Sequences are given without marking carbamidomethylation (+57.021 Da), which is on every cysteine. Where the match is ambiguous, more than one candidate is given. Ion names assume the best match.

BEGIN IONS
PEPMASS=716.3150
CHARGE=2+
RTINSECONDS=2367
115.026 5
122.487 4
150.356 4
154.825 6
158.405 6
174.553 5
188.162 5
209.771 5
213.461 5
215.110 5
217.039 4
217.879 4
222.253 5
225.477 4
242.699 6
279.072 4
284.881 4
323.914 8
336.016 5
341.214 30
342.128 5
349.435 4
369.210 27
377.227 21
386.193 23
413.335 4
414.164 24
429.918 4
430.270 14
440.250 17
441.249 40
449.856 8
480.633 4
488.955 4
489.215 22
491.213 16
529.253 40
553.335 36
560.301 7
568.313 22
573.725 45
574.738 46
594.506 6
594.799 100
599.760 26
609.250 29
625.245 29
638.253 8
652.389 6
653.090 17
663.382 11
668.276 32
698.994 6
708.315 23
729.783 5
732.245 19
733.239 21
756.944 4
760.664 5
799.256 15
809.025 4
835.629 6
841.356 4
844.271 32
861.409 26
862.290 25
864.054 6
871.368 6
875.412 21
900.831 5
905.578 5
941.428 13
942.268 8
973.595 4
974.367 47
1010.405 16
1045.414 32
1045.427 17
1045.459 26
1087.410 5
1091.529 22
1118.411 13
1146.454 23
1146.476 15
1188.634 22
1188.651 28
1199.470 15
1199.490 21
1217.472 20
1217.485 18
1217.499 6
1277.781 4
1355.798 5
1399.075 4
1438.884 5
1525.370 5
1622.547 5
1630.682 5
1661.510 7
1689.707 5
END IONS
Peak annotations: [(489.215, "y3"), (732.245, "y4"), (974.367, "y6"), (1045.414, "y7"), (1146.454, "y8"), (573.725, "y8 2+"), (1217.485, "y9"), (609.250, "y9 2+"), (844.271, "y5-NH3"), (1199.470, "y9-H2O"), (369.210, "b4-H2O"), (440.250, "b5-H2O"), (553.335, "b6-H2O")]
Putative peptide: TIATALEY[Phospho]VY[Phospho]K (0.99)
Calculated mass: 1430.6136 Da; Precursor mass error: +1.3 ppm; Intensity explained: 25%; Bond coverage: 6 of 10; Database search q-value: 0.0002; From protein: Biogenesis of lysosome-related organelles complex 1 subunit 1 (BLOC1S1, P78537); Neutral mass: 1430.615 Da

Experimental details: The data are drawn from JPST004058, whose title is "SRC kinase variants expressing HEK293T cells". The sample was sourced from Homo sapiens. Recorded for this sample: strain: HEK293T; material: cell lysate; extract: TiO2 phosphopeptide enrichment. Digested with trypsin.